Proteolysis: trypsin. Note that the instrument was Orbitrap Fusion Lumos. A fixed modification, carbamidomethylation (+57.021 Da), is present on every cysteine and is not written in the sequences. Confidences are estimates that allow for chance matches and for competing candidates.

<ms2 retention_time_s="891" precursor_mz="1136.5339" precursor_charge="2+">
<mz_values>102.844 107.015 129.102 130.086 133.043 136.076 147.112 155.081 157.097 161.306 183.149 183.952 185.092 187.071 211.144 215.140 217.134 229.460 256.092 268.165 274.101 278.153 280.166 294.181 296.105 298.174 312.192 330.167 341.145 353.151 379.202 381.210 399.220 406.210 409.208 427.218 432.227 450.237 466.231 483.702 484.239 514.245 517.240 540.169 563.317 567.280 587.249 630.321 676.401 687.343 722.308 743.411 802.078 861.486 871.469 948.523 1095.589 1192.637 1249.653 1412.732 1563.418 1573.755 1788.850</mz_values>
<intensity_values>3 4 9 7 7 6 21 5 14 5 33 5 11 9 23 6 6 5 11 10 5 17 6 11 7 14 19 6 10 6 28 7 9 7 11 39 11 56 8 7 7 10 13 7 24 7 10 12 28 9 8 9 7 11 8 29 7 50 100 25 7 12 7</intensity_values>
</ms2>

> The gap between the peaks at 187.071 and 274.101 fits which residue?
Gap: 87.030 | Match: serine (S) | Residue mass: 87.032

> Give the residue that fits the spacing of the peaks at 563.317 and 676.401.
Measured gap 113.084 versus residue mass 113.084: a match to leucine or isoleucine (L/I).

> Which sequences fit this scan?
1. GESPLTDCYGPFSGQLIATMK, probability 99%

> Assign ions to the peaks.
m/z 129.102: y1-H2O
m/z 130.086: y1-NH3
m/z 133.043: imm(C(cam))
m/z 136.076: imm(Y)
m/z 147.112: y1
m/z 155.081: int. GP
m/z 157.097: int. SP-CO
m/z 183.149: int. PL-CO
m/z 185.092: int. SP
m/z 187.071: b2
m/z 211.144: int. PL
m/z 215.140: int. LT
m/z 256.092: b3-H2O
m/z 274.101: b3
m/z 278.153: y2
m/z 280.166: int. SPL-H2O
m/z 294.181: int. PLT-H2O
m/z 298.174: int. SPL
m/z 312.192: int. PLT
m/z 330.167: int. LTD
m/z 353.151: b4-H2O
m/z 379.202: y3
m/z 399.220: int. SPLT
m/z 427.218: int. ESPL
m/z 432.227: y4-H2O
m/z 450.237: y4
m/z 466.231: b5-H2O
m/z 484.239: b5
m/z 517.240: int. PFSGQ
m/z 563.317: y5
m/z 567.280: b6-H2O
m/z 587.249: int. PLTDC
m/z 630.321: int. PFSGQL
m/z 676.401: y6
m/z 861.486: y8
m/z 948.523: y9
m/z 1095.589: y10
m/z 1192.637: y11
m/z 1249.653: y12
m/z 1412.732: y13
m/z 1788.850: y16